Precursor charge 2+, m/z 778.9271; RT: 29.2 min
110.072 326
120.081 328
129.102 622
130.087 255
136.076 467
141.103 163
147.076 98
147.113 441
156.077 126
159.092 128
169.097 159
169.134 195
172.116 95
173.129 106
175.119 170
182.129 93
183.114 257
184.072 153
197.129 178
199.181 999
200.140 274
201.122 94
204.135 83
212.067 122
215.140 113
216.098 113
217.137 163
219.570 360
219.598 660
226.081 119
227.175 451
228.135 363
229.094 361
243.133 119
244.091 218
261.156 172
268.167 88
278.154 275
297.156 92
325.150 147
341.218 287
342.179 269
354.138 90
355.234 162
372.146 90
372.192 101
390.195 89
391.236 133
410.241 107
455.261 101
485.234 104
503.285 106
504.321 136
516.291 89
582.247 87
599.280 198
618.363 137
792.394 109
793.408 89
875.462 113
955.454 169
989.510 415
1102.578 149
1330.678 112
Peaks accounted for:
147.113: y1
278.154: y2
391.236: y3
504.321: y4
618.363: y5
875.462: y7
989.510: y8
1330.678: y11
227.175: b2
341.218: b3
455.261: b4
129.102: y1-H2O
130.087: y1-NH3
199.181: a2
342.179: int INN
485.234: int INEQ
Match: IINNINEQNLLMK
ID confidence: high
Molecular formula: C67H117N19O21S
Calculated mass: 1555.8392 Da
Precursor error: +0.3 ppm
Matched intensity: 37%
Bonds covered: 10 of 12
Protein: Serine/threonine protein kinase (PF3D7_1443000, Q8IL41)
Protein positions: 144-156
Measured neutral mass: 1555.840 Da
Residues the ladder does not order: E7-Q8

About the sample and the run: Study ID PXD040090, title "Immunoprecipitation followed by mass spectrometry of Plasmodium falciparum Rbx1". Species of origin: Plasmodium falciparum 3D7. Proteolysis: trypsin. Which instrument and fragmentation? Q Exactive HF and HCD.